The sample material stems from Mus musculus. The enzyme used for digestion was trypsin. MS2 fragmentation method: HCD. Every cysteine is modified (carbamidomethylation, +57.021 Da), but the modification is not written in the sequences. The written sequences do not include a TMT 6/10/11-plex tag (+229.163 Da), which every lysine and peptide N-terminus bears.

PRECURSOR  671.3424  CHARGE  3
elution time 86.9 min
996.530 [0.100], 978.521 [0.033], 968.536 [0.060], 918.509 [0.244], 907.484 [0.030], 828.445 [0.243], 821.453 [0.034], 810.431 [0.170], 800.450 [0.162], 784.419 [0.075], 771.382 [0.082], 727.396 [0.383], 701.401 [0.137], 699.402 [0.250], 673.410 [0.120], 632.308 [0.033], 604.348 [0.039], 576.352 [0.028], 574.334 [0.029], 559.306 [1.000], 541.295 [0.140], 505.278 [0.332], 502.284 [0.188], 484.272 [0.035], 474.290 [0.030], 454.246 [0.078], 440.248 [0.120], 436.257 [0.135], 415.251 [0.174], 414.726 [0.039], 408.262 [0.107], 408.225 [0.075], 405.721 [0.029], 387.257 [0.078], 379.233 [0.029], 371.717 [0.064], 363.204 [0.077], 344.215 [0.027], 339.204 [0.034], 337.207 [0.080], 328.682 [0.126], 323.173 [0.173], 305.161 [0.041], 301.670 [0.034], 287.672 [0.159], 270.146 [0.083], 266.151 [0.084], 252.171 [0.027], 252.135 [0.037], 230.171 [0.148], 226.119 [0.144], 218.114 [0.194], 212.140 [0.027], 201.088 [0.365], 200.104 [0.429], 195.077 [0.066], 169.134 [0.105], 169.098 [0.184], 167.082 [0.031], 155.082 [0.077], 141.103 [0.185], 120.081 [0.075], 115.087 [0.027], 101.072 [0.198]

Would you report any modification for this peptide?
Yes, list phosphorylation on S15.

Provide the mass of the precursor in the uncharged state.
2011.005 Da, from (m/z − 1.00728) × 3.

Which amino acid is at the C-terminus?
A = alanine.

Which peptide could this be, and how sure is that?
GGASGPATPAPPQLS[+79.9663]PVQA 0.99

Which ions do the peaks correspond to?
immonium Q	101.072
internal PA-CO	141.103
internal GP	155.082
internal PA	169.098
y2-H2O	200.104
y2-NH3	201.088
y2	218.114
internal PQ	226.119
tag ion	230.171
internal PAT-H2O	252.135
internal PAP	266.151
internal PAT	270.146
internal PPQ	323.173
internal PQL	339.204
b2	344.215
internal PAPP	363.204
a3	387.257
b3	415.251
internal PPQL	436.257
a4	474.290
b4-H2O	484.272
b4	502.284
b5-H2O	541.295
b5	559.306
internal PAPPQL	604.348
a7	699.402
b7	727.396
a8	800.450
b8-H2O	810.431
y8-H3PO4	821.453
b8	828.445
b9-H2O	907.484
y9-H3PO4	918.509
a10	968.536
b10-H2O	978.521
b10	996.530

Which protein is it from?
Transcriptional repressor scratch 1 (Scrt1, Q99M85), residues 330 to 348.

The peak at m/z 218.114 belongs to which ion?
m/z: 218.114 | Ion: y2 | Description: the last 2 residues (QA), charge 1+

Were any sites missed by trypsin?
No.